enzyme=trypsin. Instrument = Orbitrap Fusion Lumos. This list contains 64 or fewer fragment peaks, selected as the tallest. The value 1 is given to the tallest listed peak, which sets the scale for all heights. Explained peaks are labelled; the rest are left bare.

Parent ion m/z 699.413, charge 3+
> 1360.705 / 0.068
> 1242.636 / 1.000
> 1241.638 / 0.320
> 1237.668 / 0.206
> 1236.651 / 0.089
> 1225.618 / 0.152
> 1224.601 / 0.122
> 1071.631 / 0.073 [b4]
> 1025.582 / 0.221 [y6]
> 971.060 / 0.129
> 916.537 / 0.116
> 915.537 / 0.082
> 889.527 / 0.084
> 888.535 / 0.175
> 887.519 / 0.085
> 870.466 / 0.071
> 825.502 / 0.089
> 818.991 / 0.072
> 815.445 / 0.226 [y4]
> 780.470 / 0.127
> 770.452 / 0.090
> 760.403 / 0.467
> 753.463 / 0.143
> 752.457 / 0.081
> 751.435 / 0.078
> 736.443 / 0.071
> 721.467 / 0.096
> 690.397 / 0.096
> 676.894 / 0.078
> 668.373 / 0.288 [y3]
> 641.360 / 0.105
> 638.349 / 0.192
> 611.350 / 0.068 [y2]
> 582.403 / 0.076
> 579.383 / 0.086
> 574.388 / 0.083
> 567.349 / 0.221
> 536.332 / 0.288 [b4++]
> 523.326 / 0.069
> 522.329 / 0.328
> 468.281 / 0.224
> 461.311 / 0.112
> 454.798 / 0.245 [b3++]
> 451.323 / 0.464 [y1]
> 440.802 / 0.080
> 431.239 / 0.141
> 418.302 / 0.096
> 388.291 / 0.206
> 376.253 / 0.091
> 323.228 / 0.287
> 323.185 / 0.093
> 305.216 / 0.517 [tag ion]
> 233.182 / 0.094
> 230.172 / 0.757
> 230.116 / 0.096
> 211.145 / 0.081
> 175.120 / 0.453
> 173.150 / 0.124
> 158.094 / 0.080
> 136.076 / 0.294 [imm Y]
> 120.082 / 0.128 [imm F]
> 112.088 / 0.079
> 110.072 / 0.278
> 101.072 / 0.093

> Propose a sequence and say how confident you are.
(tmtpro)-K(tmtpro)GNYPLFGC(cam)K(tmtpro)
Assignment confidence: confident, 99%
Likely co-fragmented peptide: (tmtpro)-FADLSEAANR (2+, m/z 699.37): y1 175.12, y4 431.24, b2 523.33, b3 638.35, b4 751.44, y7 760.40